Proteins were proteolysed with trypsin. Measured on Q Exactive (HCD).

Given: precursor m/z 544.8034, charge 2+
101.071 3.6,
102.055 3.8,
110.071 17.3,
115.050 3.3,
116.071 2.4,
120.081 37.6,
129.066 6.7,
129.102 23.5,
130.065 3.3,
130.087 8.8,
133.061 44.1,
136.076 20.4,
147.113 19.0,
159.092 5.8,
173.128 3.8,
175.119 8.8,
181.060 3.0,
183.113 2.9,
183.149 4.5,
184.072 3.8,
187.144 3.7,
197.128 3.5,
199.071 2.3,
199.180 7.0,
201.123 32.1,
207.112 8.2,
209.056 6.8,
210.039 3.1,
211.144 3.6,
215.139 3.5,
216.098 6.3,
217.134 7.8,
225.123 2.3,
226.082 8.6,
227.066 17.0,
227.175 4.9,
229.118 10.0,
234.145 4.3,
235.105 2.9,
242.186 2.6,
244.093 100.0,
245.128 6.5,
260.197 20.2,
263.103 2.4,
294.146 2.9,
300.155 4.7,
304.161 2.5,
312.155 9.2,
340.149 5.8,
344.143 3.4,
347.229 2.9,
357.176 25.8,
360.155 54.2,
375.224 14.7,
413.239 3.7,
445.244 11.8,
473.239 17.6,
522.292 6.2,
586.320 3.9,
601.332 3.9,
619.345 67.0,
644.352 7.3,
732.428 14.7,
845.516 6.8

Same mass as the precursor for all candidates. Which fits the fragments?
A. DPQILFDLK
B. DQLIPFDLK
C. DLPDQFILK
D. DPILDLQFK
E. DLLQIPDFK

B
b and y ions matched to peaks: 4 for A, 9 for B, 3 for C, 1 for D and 3 for E.

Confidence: 99%
Fragment ions: 147.113: y1 | 260.197: y2 | 375.224: y3 | 522.292: y4 | 619.345: y5 | 732.428: y6 | 845.516: y7 | 244.093: b2 | 357.176: b3 | 129.102: y1-H2O | 130.087: y1-NH3 | 242.186: y2-H2O | 601.332: y5-H2O | 226.082: b2-H2O | 227.066: b2-NH3 | 340.149: b3-NH3 | 216.098: a2 | 183.149: internal IP-CO | 199.180: internal LI-CO | 201.123: internal DL-CO | 211.144: internal IP | 217.134: internal PF-CO | 227.175: internal LI | 229.118: internal DL | 245.128: internal PF | 263.103: internal FD | 360.155: internal PFD | 473.239: internal IPFD | 101.071: Q immonium | 120.081: F immonium